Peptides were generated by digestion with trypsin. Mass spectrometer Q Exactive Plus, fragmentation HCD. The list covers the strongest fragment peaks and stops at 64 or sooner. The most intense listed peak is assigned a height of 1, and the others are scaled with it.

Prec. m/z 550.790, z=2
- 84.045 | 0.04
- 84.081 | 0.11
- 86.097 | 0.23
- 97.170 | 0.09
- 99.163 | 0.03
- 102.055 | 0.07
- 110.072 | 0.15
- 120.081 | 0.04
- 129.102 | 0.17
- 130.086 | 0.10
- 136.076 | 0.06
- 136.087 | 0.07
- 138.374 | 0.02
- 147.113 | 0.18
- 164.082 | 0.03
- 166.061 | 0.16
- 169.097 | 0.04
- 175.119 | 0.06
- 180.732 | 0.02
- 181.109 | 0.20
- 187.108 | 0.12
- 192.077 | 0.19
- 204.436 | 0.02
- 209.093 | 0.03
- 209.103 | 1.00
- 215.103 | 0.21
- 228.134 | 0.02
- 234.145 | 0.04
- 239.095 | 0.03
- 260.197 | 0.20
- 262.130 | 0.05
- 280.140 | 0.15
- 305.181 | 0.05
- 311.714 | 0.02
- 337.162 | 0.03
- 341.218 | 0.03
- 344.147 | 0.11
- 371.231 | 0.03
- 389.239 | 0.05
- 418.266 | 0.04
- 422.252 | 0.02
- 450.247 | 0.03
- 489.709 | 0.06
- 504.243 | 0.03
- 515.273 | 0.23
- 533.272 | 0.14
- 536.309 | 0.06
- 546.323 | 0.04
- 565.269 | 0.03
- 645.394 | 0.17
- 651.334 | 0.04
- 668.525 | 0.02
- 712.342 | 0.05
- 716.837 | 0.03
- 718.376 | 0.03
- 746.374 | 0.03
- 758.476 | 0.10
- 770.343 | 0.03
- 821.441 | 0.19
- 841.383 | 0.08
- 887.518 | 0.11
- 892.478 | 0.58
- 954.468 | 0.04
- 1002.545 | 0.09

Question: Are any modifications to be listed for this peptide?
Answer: No modifications to list.

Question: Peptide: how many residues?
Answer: 10 residues.

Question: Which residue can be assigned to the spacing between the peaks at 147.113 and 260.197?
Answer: Observed 113.084, residue mass 113.084, matched to leucine or isoleucine (L/I).

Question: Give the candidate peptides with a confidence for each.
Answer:
- AHAGLDFELK	0.99

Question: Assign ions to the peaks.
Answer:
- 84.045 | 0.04 [Imm-E-H2O]
- 84.081 | 0.11 [Imm-K-NH3]
- 86.097 | 0.23 [Imm-L/I]
- 97.170 | 0.09 [none]
- 99.163 | 0.03 [none]
- 102.055 | 0.07 [Imm-E]
- 110.072 | 0.15 [Imm-H]
- 120.081 | 0.04 [Imm-F]
- 129.102 | 0.17 [y1-H2O]
- 130.086 | 0.10 [y1-NH3]
- 136.076 | 0.06 [none]
- 136.087 | 0.07 [none]
- 138.374 | 0.02 [none]
- 147.113 | 0.18 [y1]
- 164.082 | 0.03 [none]
- 166.061 | 0.16 [none]
- 169.097 | 0.04 [none]
- 175.119 | 0.06 [none]
- 180.732 | 0.02 [none]
- 181.109 | 0.20 [a2]
- 187.108 | 0.12 [none]
- 192.077 | 0.19 [none]
- 204.436 | 0.02 [none]
- 209.093 | 0.03 [none]
- 209.103 | 1.00 [b2]
- 215.103 | 0.21 [none]
- 228.134 | 0.02 [none]
- 234.145 | 0.04 [none]
- 239.095 | 0.03 [none]
- 260.197 | 0.20 [y2]
- 262.130 | 0.05 [b3-H2O]
- 280.140 | 0.15 [b3]
- 305.181 | 0.05 [none]
- 311.714 | 0.02 [none]
- 337.162 | 0.03 [b4]
- 341.218 | 0.03 [none]
- 344.147 | 0.11 [none]
- 371.231 | 0.03 [y3-H2O]
- 389.239 | 0.05 [y3]
- 418.266 | 0.04 [none]
- 422.252 | 0.02 [a5]
- 450.247 | 0.03 [b5]
- 489.709 | 0.06 [none]
- 504.243 | 0.03 [none]
- 515.273 | 0.23 [y9++]
- 533.272 | 0.14 [none]
- 536.309 | 0.06 [y4]
- 546.323 | 0.04 [none]
- 565.269 | 0.03 [b6]
- 645.394 | 0.17 [none]
- 651.334 | 0.04 [y5]
- 668.525 | 0.02 [none]
- 712.342 | 0.05 [b7]
- 716.837 | 0.03 [none]
- 718.376 | 0.03 [none]
- 746.374 | 0.03 [none]
- 758.476 | 0.10 [none]
- 770.343 | 0.03 [none]
- 821.441 | 0.19 [y7]
- 841.383 | 0.08 [b8]
- 887.518 | 0.11 [none]
- 892.478 | 0.58 [y8]
- 954.468 | 0.04 [b9]
- 1002.545 | 0.09 [none]
Likely co-fragmented peptide: VDEIVQLASK [z=2] - b2 215.103 | y2 234.145 | y3 305.181 | b3 344.147 | y4 418.266 | y5 546.323 | y6 645.394 | y7 758.476 | y8 887.518 | y9 1002.545